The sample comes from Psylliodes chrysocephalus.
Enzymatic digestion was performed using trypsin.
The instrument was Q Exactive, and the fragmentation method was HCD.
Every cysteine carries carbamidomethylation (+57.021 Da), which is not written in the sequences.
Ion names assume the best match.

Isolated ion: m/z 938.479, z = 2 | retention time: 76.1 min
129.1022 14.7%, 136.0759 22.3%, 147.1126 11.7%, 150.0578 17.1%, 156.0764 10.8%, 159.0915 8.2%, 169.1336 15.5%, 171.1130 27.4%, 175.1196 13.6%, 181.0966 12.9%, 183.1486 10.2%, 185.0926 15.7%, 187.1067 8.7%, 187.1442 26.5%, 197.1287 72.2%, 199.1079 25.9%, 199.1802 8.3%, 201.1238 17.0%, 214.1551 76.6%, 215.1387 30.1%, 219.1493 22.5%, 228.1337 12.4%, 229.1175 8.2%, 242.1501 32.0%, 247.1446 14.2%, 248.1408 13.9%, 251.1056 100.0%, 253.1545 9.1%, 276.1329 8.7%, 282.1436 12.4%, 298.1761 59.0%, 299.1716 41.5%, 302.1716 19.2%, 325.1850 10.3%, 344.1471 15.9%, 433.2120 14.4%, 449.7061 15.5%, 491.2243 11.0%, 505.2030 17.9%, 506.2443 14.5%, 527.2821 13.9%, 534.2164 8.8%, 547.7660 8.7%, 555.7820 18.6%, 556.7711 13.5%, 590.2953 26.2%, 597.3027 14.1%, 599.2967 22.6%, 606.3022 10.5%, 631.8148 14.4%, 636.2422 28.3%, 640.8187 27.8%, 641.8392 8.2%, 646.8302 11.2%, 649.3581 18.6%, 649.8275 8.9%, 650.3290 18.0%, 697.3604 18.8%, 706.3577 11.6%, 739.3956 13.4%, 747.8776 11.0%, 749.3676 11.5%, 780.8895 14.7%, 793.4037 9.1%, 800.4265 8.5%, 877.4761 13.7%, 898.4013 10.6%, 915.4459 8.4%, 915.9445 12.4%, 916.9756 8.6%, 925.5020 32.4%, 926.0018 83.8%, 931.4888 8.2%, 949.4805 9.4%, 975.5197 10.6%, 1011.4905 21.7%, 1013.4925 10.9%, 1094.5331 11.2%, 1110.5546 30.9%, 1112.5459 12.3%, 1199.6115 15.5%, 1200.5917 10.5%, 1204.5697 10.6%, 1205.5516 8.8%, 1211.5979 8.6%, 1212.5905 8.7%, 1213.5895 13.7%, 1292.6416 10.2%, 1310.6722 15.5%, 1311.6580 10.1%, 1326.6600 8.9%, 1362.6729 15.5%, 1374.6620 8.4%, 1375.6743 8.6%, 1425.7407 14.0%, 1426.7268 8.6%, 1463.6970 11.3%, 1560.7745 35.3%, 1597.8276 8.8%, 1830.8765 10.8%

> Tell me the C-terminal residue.
M = methionine.

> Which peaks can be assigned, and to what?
[(150.0578, "y1 +M"), (251.1056, "y2 +T"), (800.4265, "y7"), (1199.6115, "y11"), (1362.6729, "y12 +Y"), (1463.6970, "y13 +T"), (1560.7745, "y14 +P"), (780.8895, "y14^2"), (215.1387, "b2 +LT"), (1213.5895, "b11"), (1326.6600, "b12 +L"), (1425.7407, "b13 +V"), (433.2120, "y4-18"), (197.1287, "b2-18"), (298.1761, "b3-18"), (747.8776, "b14-18^2"), (187.1442, "a2"), (302.1716, "internal SLT"), (534.2164, "internal PTYGD"), (136.0759, "imm Y")]

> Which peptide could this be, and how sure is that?
1) LTTPTYGDLNHLVSLTM, probability 99%